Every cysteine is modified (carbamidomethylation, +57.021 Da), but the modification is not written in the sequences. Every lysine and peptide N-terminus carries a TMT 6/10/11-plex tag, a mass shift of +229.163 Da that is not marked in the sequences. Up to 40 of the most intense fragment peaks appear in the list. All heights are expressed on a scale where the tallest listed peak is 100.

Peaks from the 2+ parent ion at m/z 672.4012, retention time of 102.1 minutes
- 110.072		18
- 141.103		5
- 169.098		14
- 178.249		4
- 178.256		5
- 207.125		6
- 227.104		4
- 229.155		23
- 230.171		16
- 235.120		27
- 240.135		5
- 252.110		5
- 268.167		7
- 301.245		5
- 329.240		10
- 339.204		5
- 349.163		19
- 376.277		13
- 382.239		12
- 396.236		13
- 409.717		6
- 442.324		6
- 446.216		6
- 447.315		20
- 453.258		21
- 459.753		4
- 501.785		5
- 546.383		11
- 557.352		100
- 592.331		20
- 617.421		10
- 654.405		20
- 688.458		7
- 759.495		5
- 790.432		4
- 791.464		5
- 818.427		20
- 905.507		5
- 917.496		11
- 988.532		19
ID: VLDPHNPLPL, probability 99%
PTMs: only the fixed ones; Molecular formula: C60[13C]4H103N14[15N]O16; Monoisotopic mass: 1342.7812 Da; Cleavages seen: 8 of 9; Species: Desulfitobacterium hafniense; Observed mass: 1342.788 Da; Order taken from the database: P9-L10
Peak annotations:
110.072: imm(H)
207.125: internal PH-28
229.155: y2
230.171: cleaved tag
235.120: internal PH
252.110: internal HN
301.245: a1
329.240: b1
349.163: internal PHN
396.236: b5(2+)
442.324: b2
446.216: internal PHNP
453.258: b6(2+)
501.785: b7(2+)
557.352: b3
654.405: b4
791.464: b5
905.507: b6

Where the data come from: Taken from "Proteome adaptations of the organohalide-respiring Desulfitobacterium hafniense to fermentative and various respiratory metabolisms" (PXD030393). organism=Desulfitobacterium hafniense DCB-2. Sample conditions: strain: DCB-2; material: cells; extract: OFF-Gel peptide fraction; fraction: 04. Proteins were digested with trypsin. The measurements used Orbitrap Fusion Lumos as the mass spectrometer and HCD for fragmentation.